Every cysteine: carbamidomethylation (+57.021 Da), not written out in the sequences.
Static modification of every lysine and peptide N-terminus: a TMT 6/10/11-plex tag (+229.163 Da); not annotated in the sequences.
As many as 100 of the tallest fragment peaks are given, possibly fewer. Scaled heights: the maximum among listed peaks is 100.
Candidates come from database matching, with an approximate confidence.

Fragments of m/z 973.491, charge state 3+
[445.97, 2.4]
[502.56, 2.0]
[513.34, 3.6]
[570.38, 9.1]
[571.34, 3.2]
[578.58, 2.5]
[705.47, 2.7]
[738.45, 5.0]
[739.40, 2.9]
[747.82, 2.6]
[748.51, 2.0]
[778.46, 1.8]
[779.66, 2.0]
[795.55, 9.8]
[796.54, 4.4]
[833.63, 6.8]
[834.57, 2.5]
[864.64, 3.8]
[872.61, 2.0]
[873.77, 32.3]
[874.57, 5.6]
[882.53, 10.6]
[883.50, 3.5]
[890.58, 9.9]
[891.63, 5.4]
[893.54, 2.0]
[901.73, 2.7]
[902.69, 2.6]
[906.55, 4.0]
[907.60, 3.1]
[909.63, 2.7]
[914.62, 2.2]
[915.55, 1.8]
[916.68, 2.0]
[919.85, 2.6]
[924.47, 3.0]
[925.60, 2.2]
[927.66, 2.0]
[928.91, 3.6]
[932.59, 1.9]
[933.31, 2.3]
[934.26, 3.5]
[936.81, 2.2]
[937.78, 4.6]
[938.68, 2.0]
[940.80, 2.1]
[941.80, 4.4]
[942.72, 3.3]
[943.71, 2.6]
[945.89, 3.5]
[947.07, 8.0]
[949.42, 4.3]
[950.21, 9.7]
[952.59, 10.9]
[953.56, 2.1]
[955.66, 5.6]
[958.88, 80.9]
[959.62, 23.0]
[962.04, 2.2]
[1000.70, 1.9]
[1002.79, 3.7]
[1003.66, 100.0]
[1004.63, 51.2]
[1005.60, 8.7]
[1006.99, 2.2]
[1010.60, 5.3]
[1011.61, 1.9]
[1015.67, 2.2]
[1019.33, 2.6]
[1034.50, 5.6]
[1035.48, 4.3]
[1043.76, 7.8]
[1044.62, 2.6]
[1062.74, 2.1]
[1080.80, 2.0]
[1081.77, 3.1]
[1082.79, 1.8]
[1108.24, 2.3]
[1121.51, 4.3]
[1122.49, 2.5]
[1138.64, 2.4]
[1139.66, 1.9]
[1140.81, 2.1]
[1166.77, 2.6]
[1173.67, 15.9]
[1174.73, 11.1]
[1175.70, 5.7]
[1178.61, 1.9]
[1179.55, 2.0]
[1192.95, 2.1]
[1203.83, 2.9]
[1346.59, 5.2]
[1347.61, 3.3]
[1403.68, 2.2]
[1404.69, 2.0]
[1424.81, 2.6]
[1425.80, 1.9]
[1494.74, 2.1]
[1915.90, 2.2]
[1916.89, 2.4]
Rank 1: GFTGLQGLP[+15.9949]GPPGPSGDQGASGPAGPSGPR
Estimated confidence: 0.70
Lower-ranked matches: nothing close
Observed mass: 2917.451 Da
Annotation:
513.34 → y5
570.38 → y6
571.34 → y6 M+1
705.47 → b5
738.45 → y8
739.40 → y8 M+1
795.55 → y9
796.54 → y9 M+1
872.61 → b7-H2O
873.77 → y20++
882.53 → y10
883.50 → y10 M+1
890.58 → b7
891.63 → b7 M+1
950.21 → y22-NH3++
958.88 → y22++
1003.66 → b8
1004.63 → b8 M+1
1010.60 → y12
1011.61 → y12 M+1
1043.76 → y24++
1062.74 → b21++
1138.64 → y13
1139.66 → y13 M+1
1173.67 → b10
1174.73 → b10 M+1
1203.83 → b25++
1424.81 → b13
1425.80 → b13 M+1
1494.74 → y17
1915.90 → y22
1916.89 → y22 M+1

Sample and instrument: Sample from Mus musculus. Digestion was done with trypsin. Acquisition details: instrument Orbitrap Fusion Lumos, fragmentation CID. The fragment scans are low resolution (about ±0.5 m/z).